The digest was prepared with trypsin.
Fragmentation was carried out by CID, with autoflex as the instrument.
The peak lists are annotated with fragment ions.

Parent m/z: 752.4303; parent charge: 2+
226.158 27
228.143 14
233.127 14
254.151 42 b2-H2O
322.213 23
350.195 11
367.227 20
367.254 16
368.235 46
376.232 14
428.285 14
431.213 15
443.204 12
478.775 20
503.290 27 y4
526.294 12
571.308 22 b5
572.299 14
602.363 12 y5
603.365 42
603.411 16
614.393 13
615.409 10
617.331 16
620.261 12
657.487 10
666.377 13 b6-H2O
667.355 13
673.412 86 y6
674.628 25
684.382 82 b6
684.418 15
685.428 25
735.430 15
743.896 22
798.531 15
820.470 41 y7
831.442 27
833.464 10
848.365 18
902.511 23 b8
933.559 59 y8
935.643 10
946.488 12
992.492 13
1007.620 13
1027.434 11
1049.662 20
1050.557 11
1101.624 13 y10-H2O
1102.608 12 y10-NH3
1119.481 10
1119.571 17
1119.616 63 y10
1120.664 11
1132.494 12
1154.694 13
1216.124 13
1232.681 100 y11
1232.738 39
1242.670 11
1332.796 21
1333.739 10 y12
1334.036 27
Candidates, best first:
1. (cam)-ITLADLFAVQSIR, 0.85
PTMs: carbamidomethylation on the N-terminus
Precursor mass error: +0.2 ppm
Intensity explained: 42%
Bonds covered: 8 of 12
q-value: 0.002
Order not shown by the fragments: A4-D5, Q10-R13